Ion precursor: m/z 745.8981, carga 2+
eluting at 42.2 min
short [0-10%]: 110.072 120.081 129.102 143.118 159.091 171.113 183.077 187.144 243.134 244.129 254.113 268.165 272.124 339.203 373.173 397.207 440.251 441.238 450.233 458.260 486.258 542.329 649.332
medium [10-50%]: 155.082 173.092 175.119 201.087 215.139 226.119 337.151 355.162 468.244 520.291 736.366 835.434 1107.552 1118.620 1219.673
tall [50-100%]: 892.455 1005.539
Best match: EAATLLGVSEMTIR
Match probability: 99%
Competing matches: none
Mods: none | Elemental formula: C63H111N17O22S | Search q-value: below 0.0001
Annotated peaks:
143.118  internal LG-CO
171.113  internal LG
173.092  a2+
175.119  y1+
183.077  b2-H2O+
187.144  internal TL-CO
201.087  b2+
215.139  internal TL
244.129  a3+
254.113  b3-H2O+
272.124  b3+
355.162  b4-H2O+
373.173  b4+
458.260  a5+
468.244  b5-H2O+
486.258  b5+
520.291  y4+
649.332  y5+
736.366  y6+
835.434  y7+
892.455  y8+
1005.539  y9+
1118.620  y10+
1219.673  y11+

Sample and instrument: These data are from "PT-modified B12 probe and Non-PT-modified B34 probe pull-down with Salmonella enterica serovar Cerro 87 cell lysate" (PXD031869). Sample origin: Salmonella enterica subsp. enterica serovar Cerro. The digest was prepared with trypsin. The instrument used was Q Exactive.